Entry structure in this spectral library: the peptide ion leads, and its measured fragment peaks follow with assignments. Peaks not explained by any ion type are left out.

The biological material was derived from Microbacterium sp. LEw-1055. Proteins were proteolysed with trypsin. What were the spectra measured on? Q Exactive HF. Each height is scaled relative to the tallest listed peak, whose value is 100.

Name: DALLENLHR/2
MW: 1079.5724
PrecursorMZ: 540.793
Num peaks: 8
86.097 100 L/I immonium
110.071 49 H immonium
159.076 22 a2
175.119 28 y1
187.071 24 b2
300.152 6 b3
668.343 22 y5
781.428 9 y6
Assignment confidence: 0.99

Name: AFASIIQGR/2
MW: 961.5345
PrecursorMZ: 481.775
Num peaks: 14
86.097 30 L/I immonium
120.081 100 F immonium
158.093 4 y1-NH3
175.119 13 y1
191.118 92 a2
219.113 45 b2
232.140 6 y2
290.150 4 b3
359.170 3 b4-H2O
360.198 5 y3
473.283 21 y4
586.364 11 y5
673.397 21 y6
744.436 24 y7
Assignment confidence: 0.99